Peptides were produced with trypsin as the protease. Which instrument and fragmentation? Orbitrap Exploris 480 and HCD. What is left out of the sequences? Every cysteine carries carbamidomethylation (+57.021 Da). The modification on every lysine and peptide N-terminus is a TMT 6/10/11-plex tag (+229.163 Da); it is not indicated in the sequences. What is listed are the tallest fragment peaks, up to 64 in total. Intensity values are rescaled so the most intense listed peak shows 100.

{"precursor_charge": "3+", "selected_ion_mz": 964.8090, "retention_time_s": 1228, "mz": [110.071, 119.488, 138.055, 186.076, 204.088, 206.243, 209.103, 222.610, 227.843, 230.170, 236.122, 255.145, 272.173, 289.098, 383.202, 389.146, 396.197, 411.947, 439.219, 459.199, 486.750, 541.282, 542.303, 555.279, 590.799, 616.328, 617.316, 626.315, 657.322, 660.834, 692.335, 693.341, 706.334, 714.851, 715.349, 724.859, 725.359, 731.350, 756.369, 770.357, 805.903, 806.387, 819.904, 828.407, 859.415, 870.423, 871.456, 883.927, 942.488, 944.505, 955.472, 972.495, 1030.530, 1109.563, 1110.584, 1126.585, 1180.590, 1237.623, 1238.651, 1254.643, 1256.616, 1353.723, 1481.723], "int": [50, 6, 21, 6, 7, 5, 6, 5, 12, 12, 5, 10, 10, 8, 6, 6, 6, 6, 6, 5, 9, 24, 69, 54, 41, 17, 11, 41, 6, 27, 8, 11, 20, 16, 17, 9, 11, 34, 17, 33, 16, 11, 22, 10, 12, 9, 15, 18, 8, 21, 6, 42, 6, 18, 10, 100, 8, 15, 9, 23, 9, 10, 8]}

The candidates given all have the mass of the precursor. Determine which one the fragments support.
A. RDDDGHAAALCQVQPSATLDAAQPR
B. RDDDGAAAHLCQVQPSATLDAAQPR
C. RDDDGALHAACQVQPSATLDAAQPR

Candidate C. b and y ions matched in the spectrum: 15 for A, 16 for B and 22 for C.

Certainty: 0.99
Assigned peaks: 110.071 = imm H, 209.103 = int(HA), 230.170 = cleaved tag, 255.145 = y(2)-NH3, 272.173 = y(2), 289.098 = int(CQ), 383.202 = y(3)-NH3, 459.199 = int(ACQV), 486.750 = b(7)++, 542.303 = y(5), 555.279 = b(8)++, 590.799 = b(9)++, 616.328 = b(3), 617.316 = b(10)-H2O++, 626.315 = b(10)++, 657.322 = y(6), 706.334 = b(11)++, 731.350 = b(4), 770.357 = b(12)++, 819.904 = b(13)++, 859.415 = b(6), 871.456 = y(8), 883.927 = b(14)++, 942.488 = y(9), 944.505 = a(7), 955.472 = b(7)-NH3, 972.495 = b(7), 1109.563 = b(8), 1126.585 = y(11), 1180.590 = b(9), 1237.623 = y(12)-NH3, 1254.643 = y(12), 1353.723 = y(13)